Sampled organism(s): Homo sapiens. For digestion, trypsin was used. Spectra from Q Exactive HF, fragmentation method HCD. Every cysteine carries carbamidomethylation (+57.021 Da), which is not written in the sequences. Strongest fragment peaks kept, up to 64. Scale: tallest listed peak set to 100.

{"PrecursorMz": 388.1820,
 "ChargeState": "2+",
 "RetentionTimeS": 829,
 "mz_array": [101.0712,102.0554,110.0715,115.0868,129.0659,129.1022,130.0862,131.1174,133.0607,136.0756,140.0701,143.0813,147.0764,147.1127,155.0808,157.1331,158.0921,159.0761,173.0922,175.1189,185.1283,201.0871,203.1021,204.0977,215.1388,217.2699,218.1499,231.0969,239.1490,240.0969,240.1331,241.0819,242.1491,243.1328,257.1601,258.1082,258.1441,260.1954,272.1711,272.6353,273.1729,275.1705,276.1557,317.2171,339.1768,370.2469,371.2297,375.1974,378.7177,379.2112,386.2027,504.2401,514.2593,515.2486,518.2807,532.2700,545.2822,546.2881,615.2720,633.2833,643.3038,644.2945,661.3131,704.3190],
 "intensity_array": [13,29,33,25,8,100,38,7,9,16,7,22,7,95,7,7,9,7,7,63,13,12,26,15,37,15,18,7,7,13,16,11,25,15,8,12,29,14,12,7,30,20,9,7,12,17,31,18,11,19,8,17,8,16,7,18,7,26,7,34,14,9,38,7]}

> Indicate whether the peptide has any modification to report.
No, there is none to report.

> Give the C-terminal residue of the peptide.
R, arginine.

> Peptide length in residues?
Number of residues: 7.

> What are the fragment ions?
102.0554  imm(E)
115.0868  a2
143.0813  b2
158.0921  y1-NH3
175.1189  y1
375.1974  y3
504.2401  y4
615.2720  y5-H2O
633.2833  y5
704.3190  y6

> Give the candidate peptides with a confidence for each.
AAEEAER (prob. 99%)

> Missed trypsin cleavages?
Zero missed sites.

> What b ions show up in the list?
b2.

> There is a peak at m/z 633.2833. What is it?
m/z 633.2833 corresponds to y5, i.e. the last 5 residues (EEAER), charge 1+.